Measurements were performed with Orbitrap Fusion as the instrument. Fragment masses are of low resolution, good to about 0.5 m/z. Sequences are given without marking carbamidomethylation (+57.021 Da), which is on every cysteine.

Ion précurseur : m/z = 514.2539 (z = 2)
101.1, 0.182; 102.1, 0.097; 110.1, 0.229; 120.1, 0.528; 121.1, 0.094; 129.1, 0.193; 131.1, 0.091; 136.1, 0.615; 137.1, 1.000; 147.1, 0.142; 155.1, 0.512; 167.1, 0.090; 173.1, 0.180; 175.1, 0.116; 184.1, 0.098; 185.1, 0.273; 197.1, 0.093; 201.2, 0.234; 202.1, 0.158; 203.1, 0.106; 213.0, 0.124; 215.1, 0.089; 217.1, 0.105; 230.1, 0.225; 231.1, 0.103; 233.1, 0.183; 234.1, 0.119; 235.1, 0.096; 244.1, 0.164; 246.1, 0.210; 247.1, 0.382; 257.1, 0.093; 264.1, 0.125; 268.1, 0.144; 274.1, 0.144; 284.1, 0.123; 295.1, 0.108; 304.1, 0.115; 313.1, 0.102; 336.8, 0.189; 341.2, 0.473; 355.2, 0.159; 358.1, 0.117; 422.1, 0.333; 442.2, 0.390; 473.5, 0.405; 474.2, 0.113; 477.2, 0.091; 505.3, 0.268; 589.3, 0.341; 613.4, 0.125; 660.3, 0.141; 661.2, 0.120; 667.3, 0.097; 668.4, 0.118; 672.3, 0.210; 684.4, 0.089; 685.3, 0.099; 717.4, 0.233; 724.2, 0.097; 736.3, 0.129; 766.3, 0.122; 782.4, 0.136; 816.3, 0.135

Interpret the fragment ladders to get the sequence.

The precursor, m/z 514.2539 with charge state 2+, has neutral mass 1026.493 Da.

The y series is read from the C-terminus and starts from water plus a proton (19.018):
y? 155.1: +136.1 = residues not identified by this step
y? 268.1: +113.0 = L/I
y? 355.2: +87.1 = S
y? 442.2: +87.0 = S
y? 589.3: +147.1 = F
y? 736.3: +147.0 = tentatively F, or M(+15.99)
Beyond the last y ion, up to the whole peptide (MH+): 291.2 = tentatively C(+57.02) + M, or K/Q + Y, order unknown

Sequence with mass gaps: [291.2 Da][147.0 Da]FSSL[136.1 Da]. Leu and Ile weigh the same, so both are written L.

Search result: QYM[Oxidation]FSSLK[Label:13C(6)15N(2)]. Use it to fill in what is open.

- QY: calculated 291.122, observed 291.2
- M[Oxidation]: calculated 147.035, observed 147.0
- K[Label:13C(6)15N(2)]: calculated 136.109, observed 136.1
The peptide's calculated mass is 1026.494 Da.

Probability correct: 0.99
Peak labels:
m/z 101.1: a1
m/z 120.1: imm. F
m/z 136.1: imm. Y
m/z 137.1: y1-18
m/z 155.1: y1
m/z 264.1: a2
m/z 268.1: y2
m/z 274.1: b2-18
m/z 355.2: y3
m/z 422.1: b3-17
m/z 442.2: y4
m/z 505.3: precursor-18^2
m/z 589.3: y5
m/z 736.3: y6